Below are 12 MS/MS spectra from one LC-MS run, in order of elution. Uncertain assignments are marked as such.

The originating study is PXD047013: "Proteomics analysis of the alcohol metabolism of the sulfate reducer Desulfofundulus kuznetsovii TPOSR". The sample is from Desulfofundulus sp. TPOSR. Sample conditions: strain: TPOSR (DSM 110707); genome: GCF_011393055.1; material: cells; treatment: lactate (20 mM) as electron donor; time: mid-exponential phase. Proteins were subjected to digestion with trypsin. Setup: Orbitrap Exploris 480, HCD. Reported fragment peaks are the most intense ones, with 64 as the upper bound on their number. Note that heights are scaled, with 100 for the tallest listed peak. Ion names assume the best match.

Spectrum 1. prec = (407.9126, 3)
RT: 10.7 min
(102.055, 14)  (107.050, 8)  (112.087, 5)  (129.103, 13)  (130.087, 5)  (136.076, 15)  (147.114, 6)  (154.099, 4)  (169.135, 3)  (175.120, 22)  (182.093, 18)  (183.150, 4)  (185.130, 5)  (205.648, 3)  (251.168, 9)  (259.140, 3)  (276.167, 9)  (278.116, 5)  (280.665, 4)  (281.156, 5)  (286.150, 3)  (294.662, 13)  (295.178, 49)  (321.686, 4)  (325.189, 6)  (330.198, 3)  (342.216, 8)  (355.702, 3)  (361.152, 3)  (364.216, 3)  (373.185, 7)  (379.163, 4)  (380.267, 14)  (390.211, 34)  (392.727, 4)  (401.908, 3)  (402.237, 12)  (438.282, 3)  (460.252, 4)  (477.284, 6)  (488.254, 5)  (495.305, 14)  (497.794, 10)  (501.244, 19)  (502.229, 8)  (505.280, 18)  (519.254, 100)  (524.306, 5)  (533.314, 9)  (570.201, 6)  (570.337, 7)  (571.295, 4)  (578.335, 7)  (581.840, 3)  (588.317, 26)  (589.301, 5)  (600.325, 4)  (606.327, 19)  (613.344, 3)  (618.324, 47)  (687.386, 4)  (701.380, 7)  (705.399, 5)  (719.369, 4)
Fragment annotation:
| m/z | ion |
|---|---|
| 175.12 | y(1) |
| 251.17 | y(4)(2+) |
| 364.22 | y(6)(2+) |
| 392.73 | y(7)(2+) |
| 497.79 | y(9)(2+) |
| 533.31 | y(10)(2+) |
| 438.28 | b(4) |
| 495.31 | b(5) |
| 524.31 | b(10)(2+) |
| 613.34 | y(5)-17 |
| 355.70 | y(6)-17(2+) |
| 154.10 | b(3)-18(2+) |
| 401.91 | prec-18(3+) |
| 402.24 | prec-17(3+) |
| 102.06 | immonium E |
| 112.09 | immonium R-17 |
Peptide candidates:
  RAPIGPEAVRR, 0.99
Error: +4.7 ppm; Measured neutral mass: 1220.716 Da
Probably mixed in: KVNYTVENTR, charge 3, m/z 408.55; its peaks: y(2) 276.17, b(3) 342.22, y(3) 390.21, b(4) 505.28, y(4) 519.25, b(5) 606.33, y(5) 618.32, b(6) 705.40, y(6) 719.37

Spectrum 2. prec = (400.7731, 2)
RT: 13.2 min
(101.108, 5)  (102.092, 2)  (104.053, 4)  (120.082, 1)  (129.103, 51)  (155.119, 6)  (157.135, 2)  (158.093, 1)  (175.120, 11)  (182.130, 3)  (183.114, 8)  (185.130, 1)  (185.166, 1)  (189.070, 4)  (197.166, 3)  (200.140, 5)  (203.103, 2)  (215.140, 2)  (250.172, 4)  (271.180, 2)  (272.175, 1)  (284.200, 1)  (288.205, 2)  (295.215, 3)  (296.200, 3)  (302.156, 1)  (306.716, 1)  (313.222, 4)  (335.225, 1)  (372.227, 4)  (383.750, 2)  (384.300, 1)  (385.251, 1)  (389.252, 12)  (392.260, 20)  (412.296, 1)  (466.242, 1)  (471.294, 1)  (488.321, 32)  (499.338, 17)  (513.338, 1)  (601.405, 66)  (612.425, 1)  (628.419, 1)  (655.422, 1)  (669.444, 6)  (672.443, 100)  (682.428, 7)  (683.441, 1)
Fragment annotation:
| m/z | ion |
|---|---|
| 175.12 | y(1) |
| 288.21 | y(2) |
| 389.25 | y(3) |
| 488.32 | y(4) |
| 601.41 | y(5) |
| 672.44 | y(6) |
| 200.14 | b(2) |
| 313.22 | b(3) |
| 412.30 | b(4) |
| 513.34 | b(5) |
| 158.09 | y(1)-17 |
| 271.18 | y(2)-17 |
| 372.23 | y(3)-17 |
| 471.29 | y(4)-17 |
| 655.42 | y(6)-17 |
| 182.13 | b(2)-18 |
| 183.11 | b(2)-17 |
| 295.22 | b(3)-18 |
| 296.20 | b(3)-17 |
| 101.11 | a(1) |
| 384.30 | a(4) |
| 392.26 | prec-17(2+) |
| 157.14 | AI-28 internal |
| 185.13 | AI internal |
| 215.14 | TL internal |
| 284.20 | AIV internal |
Peptide candidates:
  KAIVTLR, 0.99
Error: +4.6 ppm; Measured neutral mass: 799.532 Da

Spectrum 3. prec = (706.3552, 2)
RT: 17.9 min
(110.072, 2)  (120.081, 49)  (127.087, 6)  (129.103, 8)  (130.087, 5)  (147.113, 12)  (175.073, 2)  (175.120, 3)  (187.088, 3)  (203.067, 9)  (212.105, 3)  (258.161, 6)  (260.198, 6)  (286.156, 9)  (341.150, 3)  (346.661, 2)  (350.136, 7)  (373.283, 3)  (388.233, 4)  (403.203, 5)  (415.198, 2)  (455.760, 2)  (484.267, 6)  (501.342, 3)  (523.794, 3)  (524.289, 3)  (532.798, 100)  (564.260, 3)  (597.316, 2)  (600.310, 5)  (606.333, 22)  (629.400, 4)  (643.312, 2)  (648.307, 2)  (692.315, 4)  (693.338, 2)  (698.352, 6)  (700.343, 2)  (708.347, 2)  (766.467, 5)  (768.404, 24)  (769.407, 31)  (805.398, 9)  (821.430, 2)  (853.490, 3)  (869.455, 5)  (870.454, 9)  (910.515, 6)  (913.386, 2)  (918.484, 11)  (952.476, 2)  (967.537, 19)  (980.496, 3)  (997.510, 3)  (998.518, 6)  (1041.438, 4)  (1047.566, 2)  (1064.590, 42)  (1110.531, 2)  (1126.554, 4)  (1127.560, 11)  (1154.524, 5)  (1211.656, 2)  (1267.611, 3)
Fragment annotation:
| m/z | ion |
|---|---|
| 175.12 | y(1) |
| 388.23 | y(4) |
| 600.31 | y(6) |
| 768.40 | y(8) |
| 869.46 | y(9) |
| 997.51 | y(10) |
| 1126.55 | y(11) |
| 286.16 | b(2) |
| 415.20 | b(3) |
| 648.31 | y(12)-17(2+) |
| 258.16 | a(2) |
Peptide candidates:
  VWEQTPAPDAAAR, 0.90
Error: +4.7 ppm; Measured neutral mass: 1410.696 Da

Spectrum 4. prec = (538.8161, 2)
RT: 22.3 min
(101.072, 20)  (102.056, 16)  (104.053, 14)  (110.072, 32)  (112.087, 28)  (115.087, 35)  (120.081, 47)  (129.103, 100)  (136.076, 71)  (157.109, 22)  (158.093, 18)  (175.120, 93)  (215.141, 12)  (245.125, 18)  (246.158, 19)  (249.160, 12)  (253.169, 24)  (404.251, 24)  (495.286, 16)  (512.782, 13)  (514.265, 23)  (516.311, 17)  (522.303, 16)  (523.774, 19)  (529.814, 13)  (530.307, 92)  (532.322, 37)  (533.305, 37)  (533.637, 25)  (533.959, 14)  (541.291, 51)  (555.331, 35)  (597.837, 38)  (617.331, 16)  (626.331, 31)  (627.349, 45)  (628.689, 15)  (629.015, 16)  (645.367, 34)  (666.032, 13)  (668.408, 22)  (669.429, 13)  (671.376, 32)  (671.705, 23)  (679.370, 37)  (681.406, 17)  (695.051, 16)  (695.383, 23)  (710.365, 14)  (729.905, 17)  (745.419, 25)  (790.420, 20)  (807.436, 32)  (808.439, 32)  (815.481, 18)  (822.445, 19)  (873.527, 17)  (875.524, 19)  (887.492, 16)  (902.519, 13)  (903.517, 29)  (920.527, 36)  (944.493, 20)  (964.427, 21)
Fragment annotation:
| m/z | ion |
|---|---|
| 175.12 | y(1) |
| 522.30 | y(4) |
| 807.44 | y(7) |
| 920.53 | y(8) |
| 555.33 | b(5) |
| 668.41 | b(6) |
| 815.48 | b(7) |
| 902.52 | b(8) |
| 157.11 | y(1)-18 |
| 158.09 | y(1)-17 |
| 245.13 | y(2)-17 |
| 790.42 | y(7)-17 |
| 253.17 | b(2)-17 |
| 529.81 | prec-18(2+) |
| 530.31 | prec-17(2+) |
| 102.06 | immonium E |
| 112.09 | immonium R-17 |
| 120.08 | immonium F |
| 808.44 | y(7) 13C |
Peptide candidates:
  RLVGEIFSR, 0.99
Error: +3.5 ppm; Measured neutral mass: 1075.618 Da

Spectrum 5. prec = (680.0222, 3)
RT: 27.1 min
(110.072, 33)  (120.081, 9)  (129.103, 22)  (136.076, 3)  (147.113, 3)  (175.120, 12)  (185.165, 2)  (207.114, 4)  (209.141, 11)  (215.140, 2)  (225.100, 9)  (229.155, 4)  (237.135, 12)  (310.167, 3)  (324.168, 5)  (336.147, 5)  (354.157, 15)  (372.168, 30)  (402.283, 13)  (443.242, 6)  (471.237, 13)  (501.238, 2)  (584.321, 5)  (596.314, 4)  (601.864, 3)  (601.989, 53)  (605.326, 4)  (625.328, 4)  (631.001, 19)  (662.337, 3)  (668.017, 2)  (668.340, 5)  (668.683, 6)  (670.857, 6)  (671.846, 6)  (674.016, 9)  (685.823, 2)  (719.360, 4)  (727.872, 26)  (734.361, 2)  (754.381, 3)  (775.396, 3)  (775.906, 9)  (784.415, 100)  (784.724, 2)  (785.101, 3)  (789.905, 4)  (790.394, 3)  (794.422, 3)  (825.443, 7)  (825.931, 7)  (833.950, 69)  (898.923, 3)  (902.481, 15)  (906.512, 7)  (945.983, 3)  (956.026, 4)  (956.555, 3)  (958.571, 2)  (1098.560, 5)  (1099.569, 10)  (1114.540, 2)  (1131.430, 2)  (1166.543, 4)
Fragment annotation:
| m/z | ion |
|---|---|
| 175.12 | y(1) |
| 402.28 | y(3) |
| 605.33 | y(9)(2+) |
| 670.86 | y(10)(2+) |
| 727.87 | y(11)(2+) |
| 784.42 | y(12)(2+) |
| 833.95 | y(13)(2+) |
| 902.48 | y(14)(2+) |
| 601.99 | y(14)(3+) |
| 631.00 | y(15)(3+) |
| 372.17 | b(3) |
| 471.24 | b(4) |
| 584.32 | b(5) |
| 662.34 | y(10)-17(2+) |
| 719.36 | y(11)-17(2+) |
| 775.91 | y(12)-17(2+) |
| 825.44 | y(13)-17(2+) |
| 354.16 | b(3)-18 |
| 207.11 | a(2) |
| 443.24 | a(4) |
| 674.02 | prec-18(3+) |
| 209.14 | HV-28 internal |
| 225.10 | SH internal |
| 237.14 | HV internal |
| 324.17 | SHV internal |
| 110.07 | immonium H |
| 120.08 | immonium F |
Peptide candidates:
  FSHVINMNQFFRDKVR, 0.99
Error: +4.0 ppm; Measured neutral mass: 2037.045 Da

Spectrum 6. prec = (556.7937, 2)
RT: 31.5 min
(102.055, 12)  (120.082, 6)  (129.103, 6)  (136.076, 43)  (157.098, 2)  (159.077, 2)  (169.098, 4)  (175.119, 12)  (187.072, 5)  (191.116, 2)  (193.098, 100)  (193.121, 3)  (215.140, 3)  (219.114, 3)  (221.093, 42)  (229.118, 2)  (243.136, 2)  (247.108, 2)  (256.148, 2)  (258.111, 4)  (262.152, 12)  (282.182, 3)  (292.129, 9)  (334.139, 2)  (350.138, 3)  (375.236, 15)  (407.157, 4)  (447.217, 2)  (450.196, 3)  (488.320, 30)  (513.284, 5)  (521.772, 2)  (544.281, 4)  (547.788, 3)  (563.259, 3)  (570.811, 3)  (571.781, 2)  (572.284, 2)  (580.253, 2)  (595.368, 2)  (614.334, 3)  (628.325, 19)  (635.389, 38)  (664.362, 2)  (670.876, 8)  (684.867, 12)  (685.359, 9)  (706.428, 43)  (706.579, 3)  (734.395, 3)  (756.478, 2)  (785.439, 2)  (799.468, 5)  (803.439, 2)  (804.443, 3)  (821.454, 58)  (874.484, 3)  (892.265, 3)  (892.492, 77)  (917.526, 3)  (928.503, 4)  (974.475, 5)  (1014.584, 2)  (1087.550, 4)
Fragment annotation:
| m/z | ion |
|---|---|
| 175.12 | y(1) |
| 262.15 | y(2) |
| 375.24 | y(3) |
| 488.32 | y(4) |
| 635.39 | y(5) |
| 706.43 | y(6) |
| 821.45 | y(7) |
| 892.49 | y(8) |
| 221.09 | b(2) |
| 292.13 | b(3) |
| 407.16 | b(4) |
| 803.44 | y(7)-18 |
| 874.48 | y(8)-18 |
| 193.10 | a(2) |
| 547.79 | prec-18(2+) |
| 159.08 | AD-28 internal |
| 187.07 | AD internal |
| 219.11 | AF internal |
| 258.11 | ADA internal |
| 334.14 | DAF internal |
| 350.14 | YAD internal |
| 120.08 | immonium F |
| 136.08 | immonium Y |
Peptide candidates:
  GYADAFLISR, 0.99
Error: +6.0 ppm; Measured neutral mass: 1111.573 Da

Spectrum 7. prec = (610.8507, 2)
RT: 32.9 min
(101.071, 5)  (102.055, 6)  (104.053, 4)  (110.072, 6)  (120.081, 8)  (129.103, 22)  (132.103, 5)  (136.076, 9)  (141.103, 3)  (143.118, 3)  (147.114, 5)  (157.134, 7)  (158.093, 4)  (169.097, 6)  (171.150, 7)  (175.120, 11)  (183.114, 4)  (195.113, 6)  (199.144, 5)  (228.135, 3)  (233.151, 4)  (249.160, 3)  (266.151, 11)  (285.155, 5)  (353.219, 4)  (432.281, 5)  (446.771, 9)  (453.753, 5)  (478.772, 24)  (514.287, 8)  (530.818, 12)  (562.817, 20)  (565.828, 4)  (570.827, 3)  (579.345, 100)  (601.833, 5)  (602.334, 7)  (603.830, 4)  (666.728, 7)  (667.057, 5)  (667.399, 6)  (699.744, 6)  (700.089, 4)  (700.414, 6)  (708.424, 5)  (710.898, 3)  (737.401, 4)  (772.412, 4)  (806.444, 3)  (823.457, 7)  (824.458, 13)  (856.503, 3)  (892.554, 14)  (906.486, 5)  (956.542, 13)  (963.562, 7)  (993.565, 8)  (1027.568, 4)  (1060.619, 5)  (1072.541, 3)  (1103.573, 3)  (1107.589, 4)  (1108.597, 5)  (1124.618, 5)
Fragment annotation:
| m/z | ion |
|---|---|
| 147.11 | y(1) |
| 432.28 | y(4) |
| 708.42 | y(6) |
| 823.46 | y(7) |
| 993.57 | y(9) |
| 1107.59 | y(10) |
| 228.14 | b(2) |
| 285.16 | b(3) |
| 129.10 | y(1)-18 |
| 806.44 | y(7)-17 |
| 601.83 | prec-18(2+) |
| 602.33 | prec-17(2+) |
| 136.08 | immonium Y |
| 1108.60 | y(10) 13C |
Peptide candidates:
  INGLDYLAITK, 0.90
Error: +4.6 ppm; Measured neutral mass: 1219.687 Da

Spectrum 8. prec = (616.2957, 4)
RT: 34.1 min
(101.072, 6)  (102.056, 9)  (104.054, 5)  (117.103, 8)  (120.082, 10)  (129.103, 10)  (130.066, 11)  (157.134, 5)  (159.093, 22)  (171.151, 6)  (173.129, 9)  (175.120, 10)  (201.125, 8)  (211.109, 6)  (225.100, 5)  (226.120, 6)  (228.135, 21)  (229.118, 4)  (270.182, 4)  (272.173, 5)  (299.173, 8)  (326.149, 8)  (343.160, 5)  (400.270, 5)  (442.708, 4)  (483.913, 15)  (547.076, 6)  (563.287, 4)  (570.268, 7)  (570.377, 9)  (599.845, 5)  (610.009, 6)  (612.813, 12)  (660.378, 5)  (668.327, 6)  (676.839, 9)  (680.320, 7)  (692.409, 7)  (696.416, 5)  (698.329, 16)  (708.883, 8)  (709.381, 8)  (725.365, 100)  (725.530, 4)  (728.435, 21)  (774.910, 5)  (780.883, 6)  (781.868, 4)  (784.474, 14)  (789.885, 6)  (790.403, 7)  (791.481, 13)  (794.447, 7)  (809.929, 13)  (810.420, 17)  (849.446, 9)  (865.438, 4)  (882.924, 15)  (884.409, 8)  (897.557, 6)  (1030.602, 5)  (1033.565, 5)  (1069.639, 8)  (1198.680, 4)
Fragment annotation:
| m/z | ion |
|---|---|
| 175.12 | y(1) |
| 612.81 | y(9)(2+) |
| 676.84 | y(10)(2+) |
| 725.37 | y(11)(2+) |
| 483.91 | y(11)(3+) |
| 789.89 | y(12)(2+) |
| 882.92 | y(13)(2+) |
| 225.10 | b(2) |
| 326.15 | b(3) |
| 570.27 | b(5) |
| 698.33 | b(6) |
| 884.41 | b(7) |
| 442.71 | b(7)(2+) |
| 668.33 | y(10)-17(2+) |
| 780.88 | y(12)-18(2+) |
| 680.32 | b(6)-18 |
| 201.13 | VE-28 internal |
| 211.11 | VE-18 internal |
| 226.12 | PQ internal |
| 228.14 | QV internal |
| 229.12 | VE internal |
| 101.07 | immonium Q |
| 102.06 | immonium E |
| 104.05 | immonium M |
| 120.08 | immonium F |
| 159.09 | immonium W |
Peptide candidates:
  SHTPFQWEPQVEMEELYRR, 0.99
Error: +2.1 ppm; Measured neutral mass: 2461.154 Da

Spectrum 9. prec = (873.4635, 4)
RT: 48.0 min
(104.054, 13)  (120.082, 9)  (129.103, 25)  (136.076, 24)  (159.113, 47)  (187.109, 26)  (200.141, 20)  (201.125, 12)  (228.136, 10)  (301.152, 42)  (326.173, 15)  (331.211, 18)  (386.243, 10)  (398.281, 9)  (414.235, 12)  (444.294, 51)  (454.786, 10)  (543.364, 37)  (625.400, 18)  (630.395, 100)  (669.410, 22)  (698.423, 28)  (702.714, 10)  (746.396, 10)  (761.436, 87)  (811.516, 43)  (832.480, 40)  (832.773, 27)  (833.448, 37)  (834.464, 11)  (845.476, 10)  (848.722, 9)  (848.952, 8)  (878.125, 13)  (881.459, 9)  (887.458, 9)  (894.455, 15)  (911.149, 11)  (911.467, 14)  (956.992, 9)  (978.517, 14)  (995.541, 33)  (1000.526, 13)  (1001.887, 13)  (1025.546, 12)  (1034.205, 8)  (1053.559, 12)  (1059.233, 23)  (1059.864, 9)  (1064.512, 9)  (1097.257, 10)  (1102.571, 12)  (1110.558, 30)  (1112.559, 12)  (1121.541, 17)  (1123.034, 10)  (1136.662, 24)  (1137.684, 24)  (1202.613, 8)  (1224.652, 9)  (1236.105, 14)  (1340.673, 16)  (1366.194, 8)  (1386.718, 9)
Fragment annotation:
| m/z | ion |
|---|---|
| 331.21 | y(3) |
| 444.29 | y(4) |
| 543.36 | y(5) |
| 630.40 | y(6) |
| 761.44 | y(7) |
| 832.48 | y(8) |
| 995.54 | y(9) |
| 1110.56 | y(10) |
| 1386.72 | y(12) |
| 832.77 | b(22)(3+) |
| 978.52 | y(9)-17 |
| 1000.53 | b(18)-18(2+) |
| 398.28 | LGKV internal |
| 104.05 | immonium M |
| 136.08 | immonium Y |
Peptide candidates:
  PPTLGKVISININEEM(ox)KHSYLDYAMSVIVGR, 0.70
  P(ox)PTLGKVISININEEMKHSYLDYAMSVIVGR, 0.10
  PP(ox)TLGKVISININEEMKHSYLDYAMSVIVGR, 0.10
Same sequence; the site is what is uncertain.
Measured neutral mass: 3489.825 Da

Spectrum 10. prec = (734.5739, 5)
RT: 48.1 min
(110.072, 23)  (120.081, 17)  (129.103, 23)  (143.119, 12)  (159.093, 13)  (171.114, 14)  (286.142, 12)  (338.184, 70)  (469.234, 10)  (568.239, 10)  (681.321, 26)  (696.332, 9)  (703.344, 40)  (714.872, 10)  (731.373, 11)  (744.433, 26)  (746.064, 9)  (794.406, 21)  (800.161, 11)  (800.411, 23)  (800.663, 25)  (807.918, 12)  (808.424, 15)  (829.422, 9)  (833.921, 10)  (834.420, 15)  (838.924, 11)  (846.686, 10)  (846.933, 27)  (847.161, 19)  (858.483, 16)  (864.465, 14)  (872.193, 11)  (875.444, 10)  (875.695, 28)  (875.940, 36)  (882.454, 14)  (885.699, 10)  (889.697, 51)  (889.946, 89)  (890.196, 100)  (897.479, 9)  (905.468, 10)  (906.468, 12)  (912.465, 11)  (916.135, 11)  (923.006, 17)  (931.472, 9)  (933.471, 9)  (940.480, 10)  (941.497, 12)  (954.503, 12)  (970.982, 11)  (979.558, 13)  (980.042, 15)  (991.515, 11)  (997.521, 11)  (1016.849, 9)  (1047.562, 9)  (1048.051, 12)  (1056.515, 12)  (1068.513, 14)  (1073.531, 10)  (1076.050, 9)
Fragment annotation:
| m/z | ion |
|---|---|
| 338.18 | y(2) |
| 568.24 | y(4) |
| 681.32 | y(5) |
| 794.41 | y(6) |
| 931.47 | y(7) |
| 703.34 | y(11)(2+) |
| 469.23 | y(11)(3+) |
| 838.92 | y(14)(2+) |
| 171.11 | b(2) |
| 286.14 | b(3) |
| 941.50 | b(8) |
| 1076.05 | b(18)(2+) |
| 143.12 | a(2) |
| 110.07 | immonium H |
| 120.08 | immonium F |
| 159.09 | immonium W |
Peptide candidates:
  LGDWAERIGWEKFFEKTGIPFTEHLIDDYR, 0.90
Error: +6.3 ppm; Measured neutral mass: 3667.833 Da

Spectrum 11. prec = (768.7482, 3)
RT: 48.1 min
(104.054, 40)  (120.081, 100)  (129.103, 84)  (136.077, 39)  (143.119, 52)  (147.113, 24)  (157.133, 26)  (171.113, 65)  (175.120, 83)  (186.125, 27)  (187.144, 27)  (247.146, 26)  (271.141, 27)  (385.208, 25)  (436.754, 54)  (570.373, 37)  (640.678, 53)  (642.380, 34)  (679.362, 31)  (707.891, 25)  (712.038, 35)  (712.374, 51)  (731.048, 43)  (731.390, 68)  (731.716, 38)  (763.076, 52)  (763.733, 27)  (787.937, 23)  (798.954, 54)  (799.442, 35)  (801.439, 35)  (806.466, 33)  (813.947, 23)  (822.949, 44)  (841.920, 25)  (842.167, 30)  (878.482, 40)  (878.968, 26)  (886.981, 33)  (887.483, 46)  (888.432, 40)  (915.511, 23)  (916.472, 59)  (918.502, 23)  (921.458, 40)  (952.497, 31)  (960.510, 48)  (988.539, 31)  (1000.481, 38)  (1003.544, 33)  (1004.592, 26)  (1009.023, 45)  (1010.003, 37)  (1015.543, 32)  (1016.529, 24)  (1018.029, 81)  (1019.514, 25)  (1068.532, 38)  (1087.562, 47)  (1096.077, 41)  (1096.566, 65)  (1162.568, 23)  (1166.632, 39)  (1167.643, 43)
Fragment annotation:
| m/z | ion |
|---|---|
| 175.12 | y(1) |
| 436.75 | y(7)(2+) |
| 707.89 | y(12)(2+) |
| 822.95 | y(14)(2+) |
| 886.98 | y(15)(2+) |
| 960.51 | y(16)(2+) |
| 1018.03 | y(17)(2+) |
| 712.04 | y(18)(3+) |
| 1096.08 | y(19)(2+) |
| 731.05 | y(19)(3+) |
| 171.11 | b(2) |
| 385.21 | b(4) |
| 813.95 | y(14)-18(2+) |
| 1009.02 | y(17)-18(2+) |
| 1087.56 | y(19)-17(2+) |
| 143.12 | a(2) |
| 763.08 | prec-17(3+) |
| 104.05 | immonium M |
| 120.08 | immonium F |
| 712.37 | y(18)(3+) 13C |
| 887.48 | y(15)(2+) 13C |
Peptide candidates:
  LGVDFQMVTVARDLEDALRR, 0.90
Error: +7.4 ppm; Measured neutral mass: 2303.223 Da
Probably mixed in: NVGKGGDDTLFALVDGVVSFHR, charge 3, m/z 768.40; its peaks: b(3) 271.14, y(7) 801.44, y(8) 916.47, y(9) 1015.54

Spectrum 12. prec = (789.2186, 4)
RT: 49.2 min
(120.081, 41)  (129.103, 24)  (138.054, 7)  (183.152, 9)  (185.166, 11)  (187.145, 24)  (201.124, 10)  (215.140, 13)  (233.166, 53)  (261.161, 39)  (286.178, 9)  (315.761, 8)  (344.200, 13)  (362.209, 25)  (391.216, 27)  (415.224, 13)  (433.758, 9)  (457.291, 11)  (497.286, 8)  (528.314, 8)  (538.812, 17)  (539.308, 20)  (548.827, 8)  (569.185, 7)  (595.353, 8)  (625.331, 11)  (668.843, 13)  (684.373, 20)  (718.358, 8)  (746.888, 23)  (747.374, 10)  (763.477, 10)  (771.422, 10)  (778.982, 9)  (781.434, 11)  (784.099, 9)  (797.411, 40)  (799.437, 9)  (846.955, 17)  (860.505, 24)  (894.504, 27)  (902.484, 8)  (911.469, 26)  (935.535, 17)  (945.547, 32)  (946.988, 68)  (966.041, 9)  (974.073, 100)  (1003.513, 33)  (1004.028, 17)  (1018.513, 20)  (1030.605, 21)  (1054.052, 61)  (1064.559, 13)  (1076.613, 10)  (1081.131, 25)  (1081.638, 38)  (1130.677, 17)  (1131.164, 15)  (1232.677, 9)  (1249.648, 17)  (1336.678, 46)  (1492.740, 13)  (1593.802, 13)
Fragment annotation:
| m/z | ion |
|---|---|
| 945.55 | y(8) |
| 778.98 | y(14)(2+) |
| 860.51 | y(15)(2+) |
| 974.07 | y(18)(2+) |
| 1030.61 | y(19)(2+) |
| 1081.13 | y(20)(2+) |
| 1130.68 | y(21)(2+) |
| 684.37 | b(6) |
| 781.43 | b(7) |
| 391.22 | b(7)(2+) |
| 894.50 | b(8) |
| 497.29 | b(9)(2+) |
| 799.44 | b(15)(2+) |
| 1076.61 | b(10)-18 |
| 538.81 | b(10)-18(2+) |
| 539.31 | b(10)-17(2+) |
| 595.35 | b(11)-18(2+) |
| 1081.64 | y(20)(2+) 13C |
Peptide candidates:
  NLKVNDPIVTIGGIYGTIVKIKDDTLVVR, 0.90
Error: +8.9 ppm; Measured neutral mass: 3152.845 Da